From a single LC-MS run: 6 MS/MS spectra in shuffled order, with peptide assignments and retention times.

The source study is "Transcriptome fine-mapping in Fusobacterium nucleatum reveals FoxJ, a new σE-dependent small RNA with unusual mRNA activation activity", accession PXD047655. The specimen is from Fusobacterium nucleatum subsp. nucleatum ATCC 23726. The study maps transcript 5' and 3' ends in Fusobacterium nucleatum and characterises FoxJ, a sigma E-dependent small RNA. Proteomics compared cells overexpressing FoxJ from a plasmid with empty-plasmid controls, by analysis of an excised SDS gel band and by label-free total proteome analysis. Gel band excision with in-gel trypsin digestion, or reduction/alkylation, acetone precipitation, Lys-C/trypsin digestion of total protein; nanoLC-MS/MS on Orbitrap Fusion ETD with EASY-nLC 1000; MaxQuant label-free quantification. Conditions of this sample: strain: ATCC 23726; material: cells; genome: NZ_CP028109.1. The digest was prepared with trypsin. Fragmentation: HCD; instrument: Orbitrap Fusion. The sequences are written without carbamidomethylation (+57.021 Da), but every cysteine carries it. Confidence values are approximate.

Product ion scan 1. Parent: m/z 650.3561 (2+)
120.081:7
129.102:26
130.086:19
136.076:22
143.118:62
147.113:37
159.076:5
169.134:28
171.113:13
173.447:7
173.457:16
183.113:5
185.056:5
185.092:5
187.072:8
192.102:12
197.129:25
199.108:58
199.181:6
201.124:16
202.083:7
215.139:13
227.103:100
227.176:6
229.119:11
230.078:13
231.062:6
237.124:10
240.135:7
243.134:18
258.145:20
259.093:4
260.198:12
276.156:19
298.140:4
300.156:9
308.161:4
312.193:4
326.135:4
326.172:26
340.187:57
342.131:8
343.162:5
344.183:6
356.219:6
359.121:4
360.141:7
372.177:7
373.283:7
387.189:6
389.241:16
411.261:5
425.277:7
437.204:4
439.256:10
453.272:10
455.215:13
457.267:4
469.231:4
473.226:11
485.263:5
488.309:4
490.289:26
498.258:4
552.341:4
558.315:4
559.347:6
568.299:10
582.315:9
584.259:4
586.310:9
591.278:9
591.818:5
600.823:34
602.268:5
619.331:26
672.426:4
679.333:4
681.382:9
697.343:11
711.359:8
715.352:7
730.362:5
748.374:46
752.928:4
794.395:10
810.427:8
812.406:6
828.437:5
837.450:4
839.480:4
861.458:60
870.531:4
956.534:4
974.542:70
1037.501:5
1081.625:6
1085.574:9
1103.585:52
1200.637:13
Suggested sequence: VPELLEETLEK
Confidence in the match: 99%
Peak identities: 147.113 = y1, 276.156 = y2, 389.241 = y3, 490.289 = y4, 619.331 = y5, 748.374 = y6, 861.458 = y7, 974.542 = y8, 1103.585 = y9, 1200.637 = y10, 600.823 = y10^2, 197.129 = b2, 326.172 = b3, 439.256 = b4, 552.341 = b5, 681.382 = b6, 810.427 = b7, 129.102 = y1-18, 130.086 = y1-17, 258.145 = y2-18, 730.362 = y6-18, 956.534 = y8-18, 1085.574 = y9-18, 591.818 = y10-18^2, 308.161 = b3-18, 169.134 = a2, 411.261 = a4, 199.108 = PE-28 internal, 199.181 = LL-28 internal, 215.139 = TL internal, 227.103 = PE internal, 227.176 = LL internal, 243.134 = EL internal, 259.093 = EE internal, 340.187 = PEL internal, 342.131 = EET-18 internal, 344.183 = ETL internal, 356.219 = ELL internal, 360.141 = EET internal, 372.177 = LEE internal, 453.272 = PELL internal, 473.226 = LEET internal, 485.263 = ELLE internal, 582.315 = PELLE internal, 711.359 = PELLEE internal
RT: 93.1 min

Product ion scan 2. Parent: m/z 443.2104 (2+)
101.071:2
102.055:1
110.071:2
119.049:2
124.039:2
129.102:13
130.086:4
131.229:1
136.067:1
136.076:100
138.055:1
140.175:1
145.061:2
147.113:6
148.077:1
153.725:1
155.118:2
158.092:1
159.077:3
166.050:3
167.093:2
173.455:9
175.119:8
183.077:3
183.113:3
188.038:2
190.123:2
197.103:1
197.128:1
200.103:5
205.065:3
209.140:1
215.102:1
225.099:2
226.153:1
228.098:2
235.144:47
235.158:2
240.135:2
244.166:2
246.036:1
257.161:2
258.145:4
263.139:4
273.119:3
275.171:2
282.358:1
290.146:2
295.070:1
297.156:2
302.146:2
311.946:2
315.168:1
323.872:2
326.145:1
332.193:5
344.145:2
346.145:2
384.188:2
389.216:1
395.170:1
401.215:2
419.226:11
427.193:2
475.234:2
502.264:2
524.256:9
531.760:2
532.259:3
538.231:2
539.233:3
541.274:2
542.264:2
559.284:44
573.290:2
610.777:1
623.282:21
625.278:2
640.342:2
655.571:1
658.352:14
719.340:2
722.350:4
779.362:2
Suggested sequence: YVGM[Oxidation]SGQK
Confidence in the match: 99%
Peak identities: 147.113 = y1, 275.171 = y2, 332.193 = y3, 419.226 = y4, 623.282 = y6, 722.350 = y7, 263.139 = b2, 129.102 = y1-18, 130.086 = y1-17, 257.161 = y2-18, 258.145 = y2-17, 315.168 = y3-17, 401.215 = y4-18, 502.264 = y5-64, 559.284 = y6-64, 658.352 = y7-64, 302.146 = b3-18, 235.144 = a2, 145.061 = SG internal, 205.065 = GM[Oxidation] internal, 273.119 = SGQ internal, 101.071 = Q immonium, 136.076 = Y immonium
RT: 24.3 min

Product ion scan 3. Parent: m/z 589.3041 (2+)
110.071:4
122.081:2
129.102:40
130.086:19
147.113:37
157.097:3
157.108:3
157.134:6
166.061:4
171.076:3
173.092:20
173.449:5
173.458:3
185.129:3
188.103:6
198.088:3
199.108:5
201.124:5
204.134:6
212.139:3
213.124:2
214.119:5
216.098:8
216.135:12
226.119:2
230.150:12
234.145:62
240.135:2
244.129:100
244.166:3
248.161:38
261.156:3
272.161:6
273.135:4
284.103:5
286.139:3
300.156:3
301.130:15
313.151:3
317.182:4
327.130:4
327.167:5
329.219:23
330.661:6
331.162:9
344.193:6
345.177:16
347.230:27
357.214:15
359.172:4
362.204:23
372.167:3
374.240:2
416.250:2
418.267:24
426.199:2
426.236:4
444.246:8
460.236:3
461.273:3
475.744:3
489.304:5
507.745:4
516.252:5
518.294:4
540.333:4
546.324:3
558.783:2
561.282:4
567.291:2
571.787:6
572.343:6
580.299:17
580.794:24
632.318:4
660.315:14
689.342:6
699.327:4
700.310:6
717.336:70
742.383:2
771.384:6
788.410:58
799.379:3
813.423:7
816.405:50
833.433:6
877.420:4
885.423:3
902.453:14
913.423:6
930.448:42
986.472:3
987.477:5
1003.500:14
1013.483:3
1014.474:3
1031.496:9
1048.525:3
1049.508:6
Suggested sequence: RAMTEAGVNTK
Confidence in the match: 99%
Peak identities: 147.113 = y1, 248.161 = y2, 362.204 = y3, 461.273 = y4, 518.294 = y5, 460.236 = b4, 660.315 = b6, 330.661 = b6^2, 717.336 = b7, 359.172 = b7^2, 816.405 = b8, 930.448 = b9, 1031.496 = b10, 516.252 = b10^2, 129.102 = y1-18, 130.086 = y1-17, 230.150 = y2-18, 344.193 = y3-18, 345.177 = y3-17, 444.246 = y4-17, 286.139 = b5-18^2, 699.327 = b7-18, 700.310 = b7-17, 799.379 = b8-17, 913.423 = b9-17, 1013.483 = b10-18, 1014.474 = b10-17, 632.318 = a6, 689.342 = a7, 788.410 = a8, 902.453 = a9, 1003.500 = a10, 580.299 = p-18^2, 580.794 = p-17^2, 157.097 = GV internal, 188.103 = NT-28 internal, 198.088 = NT-18 internal, 214.119 = VN internal, 216.098 = NT internal
RT: 28.4 min

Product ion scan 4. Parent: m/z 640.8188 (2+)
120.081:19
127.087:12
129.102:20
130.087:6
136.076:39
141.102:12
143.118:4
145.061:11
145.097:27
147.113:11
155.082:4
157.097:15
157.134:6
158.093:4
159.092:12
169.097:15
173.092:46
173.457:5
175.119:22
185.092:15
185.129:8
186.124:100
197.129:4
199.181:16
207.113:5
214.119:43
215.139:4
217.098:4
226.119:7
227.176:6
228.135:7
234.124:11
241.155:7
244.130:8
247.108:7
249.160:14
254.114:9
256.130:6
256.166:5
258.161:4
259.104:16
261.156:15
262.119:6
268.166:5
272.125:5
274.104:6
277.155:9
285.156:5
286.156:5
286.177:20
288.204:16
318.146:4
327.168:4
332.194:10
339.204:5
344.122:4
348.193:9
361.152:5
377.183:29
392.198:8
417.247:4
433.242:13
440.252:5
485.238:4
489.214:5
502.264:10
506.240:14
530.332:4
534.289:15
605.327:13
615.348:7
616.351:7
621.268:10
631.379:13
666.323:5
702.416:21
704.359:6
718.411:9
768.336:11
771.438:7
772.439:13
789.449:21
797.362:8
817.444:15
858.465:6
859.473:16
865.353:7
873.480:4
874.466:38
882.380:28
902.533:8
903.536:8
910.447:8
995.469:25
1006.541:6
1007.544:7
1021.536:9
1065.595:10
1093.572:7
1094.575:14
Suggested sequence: TAIINFDNNMK
Confidence in the match: 95%
Peak identities: 147.113 = y1, 392.198 = y3, 506.240 = y4, 621.268 = y5, 768.336 = y6, 882.380 = y7, 995.469 = y8, 173.092 = b2, 286.177 = b3, 129.102 = y1-18, 130.087 = y1-17, 489.214 = y4-17, 865.353 = y7-17, 155.082 = b2-18, 268.166 = b3-18, 145.097 = a2, 344.122 = DNN internal, 120.081 = F immonium
Further peaks fit a co-eluting peptide: NVYIALATTANK (2+), giving 214.119 = b2, 261.156 = y2, 332.194 = y3, 377.183 = b3, 433.242 = y4, 534.289 = y5, 605.327 = y6, 718.411 = y7, 789.449 = y8, 902.533 = y9, 1065.595 = y10
RT: 76.2 min

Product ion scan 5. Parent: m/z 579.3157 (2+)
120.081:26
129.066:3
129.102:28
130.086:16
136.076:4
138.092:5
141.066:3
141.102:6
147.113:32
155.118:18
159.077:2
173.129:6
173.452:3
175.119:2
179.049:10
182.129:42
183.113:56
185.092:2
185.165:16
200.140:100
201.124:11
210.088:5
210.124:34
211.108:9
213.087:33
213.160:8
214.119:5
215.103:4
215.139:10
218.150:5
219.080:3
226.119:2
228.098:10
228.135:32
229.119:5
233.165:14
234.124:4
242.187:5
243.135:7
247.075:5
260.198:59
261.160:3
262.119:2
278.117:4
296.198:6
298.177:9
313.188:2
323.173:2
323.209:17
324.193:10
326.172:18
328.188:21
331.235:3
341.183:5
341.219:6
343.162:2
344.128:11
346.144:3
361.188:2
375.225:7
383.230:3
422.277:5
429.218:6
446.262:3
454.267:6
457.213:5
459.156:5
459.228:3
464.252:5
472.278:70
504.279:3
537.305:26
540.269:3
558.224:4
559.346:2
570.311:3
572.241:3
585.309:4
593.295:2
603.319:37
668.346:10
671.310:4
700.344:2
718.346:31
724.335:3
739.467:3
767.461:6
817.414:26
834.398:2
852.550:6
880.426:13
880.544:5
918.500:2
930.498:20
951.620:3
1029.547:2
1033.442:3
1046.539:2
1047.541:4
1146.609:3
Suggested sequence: QVIVDMPDIK
Confidence in the match: 99%
Peak identities: 147.113 = y1, 260.198 = y2, 375.225 = y3, 472.278 = y4, 603.319 = y5, 718.346 = y6, 817.414 = y7, 930.498 = y8, 228.135 = b2, 341.219 = b3, 129.102 = y1-18, 130.086 = y1-17, 242.187 = y2-18, 454.267 = y4-18, 585.309 = y5-18, 210.124 = b2-18, 211.108 = b2-17, 323.209 = b3-18, 324.193 = b3-17, 422.277 = b4-18, 537.305 = b5-18, 668.346 = b6-18, 880.426 = b8-18, 200.140 = a2, 570.311 = p-18^2, 185.092 = PD-28 internal, 185.165 = VI-28 internal, 201.124 = DI-28 internal, 213.087 = PD internal, 213.160 = VI internal, 215.103 = VD internal, 219.080 = DM-28 internal, 229.119 = DI internal, 247.075 = DM internal, 326.172 = PDI internal, 328.188 = IVD internal, 344.128 = DMP internal, 346.144 = VDM internal, 457.213 = MPDI internal, 459.156 = DMPD internal, 459.228 = IVDM internal
RT: 81.1 min

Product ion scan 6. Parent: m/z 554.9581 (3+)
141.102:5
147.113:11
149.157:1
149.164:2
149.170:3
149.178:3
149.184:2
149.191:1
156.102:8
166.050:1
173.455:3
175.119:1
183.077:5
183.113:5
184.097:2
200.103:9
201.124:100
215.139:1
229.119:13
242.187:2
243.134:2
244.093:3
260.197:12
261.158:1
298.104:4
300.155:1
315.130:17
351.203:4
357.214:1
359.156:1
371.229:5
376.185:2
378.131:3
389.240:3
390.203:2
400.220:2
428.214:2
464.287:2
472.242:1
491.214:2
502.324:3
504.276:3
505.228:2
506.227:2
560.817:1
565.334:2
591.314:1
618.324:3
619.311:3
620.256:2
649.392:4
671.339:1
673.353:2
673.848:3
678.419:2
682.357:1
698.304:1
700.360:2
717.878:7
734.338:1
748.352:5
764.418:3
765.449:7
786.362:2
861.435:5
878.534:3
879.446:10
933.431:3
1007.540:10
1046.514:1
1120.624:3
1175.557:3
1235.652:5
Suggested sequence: DIAQDIKDDFLELK
Confidence in the match: 99%
Peak identities: 147.113 = y1, 260.197 = y2, 389.240 = y3, 502.324 = y4, 649.392 = y5, 764.418 = y6, 879.446 = y7, 1007.540 = y8, 504.276 = y8^2, 1120.624 = y9, 560.817 = y9^2, 1235.652 = y10, 618.324 = y10^2, 682.357 = y11^2, 717.878 = y12^2, 229.119 = b2, 300.155 = b3, 428.214 = b4, 242.187 = y2-18, 371.229 = y3-18, 861.435 = y7-18, 673.353 = y11-18^2, 673.848 = y11-17^2, 201.124 = a2, 400.220 = a4, 200.103 = AQ internal, 215.139 = LE-28 internal, 243.134 = LE internal, 244.093 = QD internal, 261.158 = FL internal, 315.130 = AQD internal, 357.214 = DIK internal, 359.156 = KDD internal, 376.185 = DFL internal, 378.131 = DDF internal, 390.203 = FLE internal, 472.242 = DIKD internal, 491.214 = DDFL internal, 505.228 = DFLE internal, 506.227 = KDDF internal
RT: 118.8 min